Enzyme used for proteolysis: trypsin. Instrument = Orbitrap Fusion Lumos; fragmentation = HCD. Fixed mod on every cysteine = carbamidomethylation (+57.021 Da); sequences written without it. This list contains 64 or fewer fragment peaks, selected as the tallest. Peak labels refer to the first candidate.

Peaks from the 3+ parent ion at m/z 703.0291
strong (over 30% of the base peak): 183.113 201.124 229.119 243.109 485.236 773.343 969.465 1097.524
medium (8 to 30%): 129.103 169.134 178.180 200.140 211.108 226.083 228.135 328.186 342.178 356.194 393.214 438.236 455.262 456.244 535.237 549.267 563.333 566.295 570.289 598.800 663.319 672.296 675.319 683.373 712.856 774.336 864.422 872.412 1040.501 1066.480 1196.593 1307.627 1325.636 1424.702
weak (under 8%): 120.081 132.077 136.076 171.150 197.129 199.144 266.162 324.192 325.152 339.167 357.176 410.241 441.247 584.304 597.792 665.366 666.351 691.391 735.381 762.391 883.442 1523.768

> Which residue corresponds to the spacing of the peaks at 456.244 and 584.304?
Observed 128.060, residue mass 128.059, matched to glutamine (Q).

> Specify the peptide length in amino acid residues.
A total of 20 residues.

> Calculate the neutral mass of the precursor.
Taking the proton mass 1.00728 off the m/z and then multiplying by 3 gives 2106.065 Da.

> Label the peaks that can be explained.
535.24 y5, 672.30 y6 +H, 773.34 y7 +T, 872.41 y8 +V, 969.47 y9 +P, 485.24 y9²⁺, 1040.50 y10 +A, 1097.52 y11 +G, 549.27 y11²⁺, 1196.59 y12 +V, 598.80 y12²⁺, 1325.64 y13 +E, 663.32 y13²⁺, 1424.70 y14 +V, 712.86 y14²⁺, 1523.77 y15 +V, 762.39 y15²⁺, 883.44 y17²⁺ +NQ, 229.12 b2 +EV, 456.24 b4 +IN, 584.30 b5 +Q, 683.37 b6 +V, 1307.63 y13-H2O, 211.11 b2-H2O, 324.19 b3-H2O, 438.24 b4-H2O, 566.30 b5-H2O, 665.37 b6-H2O, 666.35 b6-NH3, 201.12 a2, 169.13 int PV-CO, 171.15 int VV-CO, 197.13 int PV, 199.14 int VV, 200.14 int IN-CO, 228.14 int IN, 243.11 int NQ, 266.16 int HK, 328.19 int VVE, 342.18 int NQV, 356.19 int INQ, 357.18 int EVGA, 441.25 int NQVV, 455.26 int VINQ, 563.33 int PVTHK

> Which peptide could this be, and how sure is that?
EVINQVVEVGAPVTHKGDES
Confidence: 99%
Also possible: -

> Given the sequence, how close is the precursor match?
The error is +2.9 ppm, given a calculated m/z of 703.0270.

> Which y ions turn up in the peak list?
y5, y6, y7, y8, y9, y10, y11, y12, y13, y14, y15 and y17.

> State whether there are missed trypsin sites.
Missed cleavage count: 1; located after K16.